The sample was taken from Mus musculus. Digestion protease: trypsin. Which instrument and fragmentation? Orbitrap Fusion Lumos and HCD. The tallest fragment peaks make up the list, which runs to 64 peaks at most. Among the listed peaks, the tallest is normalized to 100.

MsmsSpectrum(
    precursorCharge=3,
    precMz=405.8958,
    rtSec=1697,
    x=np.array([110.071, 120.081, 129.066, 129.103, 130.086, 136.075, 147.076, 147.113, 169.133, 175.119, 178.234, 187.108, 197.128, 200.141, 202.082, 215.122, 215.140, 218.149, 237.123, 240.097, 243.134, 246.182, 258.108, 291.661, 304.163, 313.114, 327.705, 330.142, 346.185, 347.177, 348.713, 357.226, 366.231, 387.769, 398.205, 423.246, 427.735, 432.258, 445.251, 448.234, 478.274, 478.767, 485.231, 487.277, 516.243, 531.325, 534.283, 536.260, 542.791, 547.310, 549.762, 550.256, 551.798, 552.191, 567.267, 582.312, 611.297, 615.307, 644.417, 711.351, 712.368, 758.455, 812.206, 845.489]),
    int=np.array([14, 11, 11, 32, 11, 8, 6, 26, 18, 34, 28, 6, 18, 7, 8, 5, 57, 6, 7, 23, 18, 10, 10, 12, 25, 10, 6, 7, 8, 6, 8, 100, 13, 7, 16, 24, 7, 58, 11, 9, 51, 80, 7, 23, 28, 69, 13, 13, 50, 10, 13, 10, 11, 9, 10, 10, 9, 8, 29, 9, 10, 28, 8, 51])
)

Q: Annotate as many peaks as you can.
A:
ion	m/z
y1	175.119
internal SN	202.082
a2	215.140
internal EQ-H2O	240.097
b2	243.134
internal EQ	258.108
y2	304.163
internal QSN	330.142
y7^2+	423.246
y3	432.258
y8-H2O^2+	478.274
y8-NH3^2+	478.767
y8^2+	487.277
y4	531.325
y9-H2O^2+	542.791
y9^2+	551.798
y5	644.417
y6	758.455
y7	845.489

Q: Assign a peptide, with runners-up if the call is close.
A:
- LEQSNIVKER (confidence 0.99)

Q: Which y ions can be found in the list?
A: y1, y2, y3, y4, y5, y6, y7, y8 and y9.

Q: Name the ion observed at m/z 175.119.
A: m/z 175.119 is identified as y1, representing the last residue (R), charge 1+.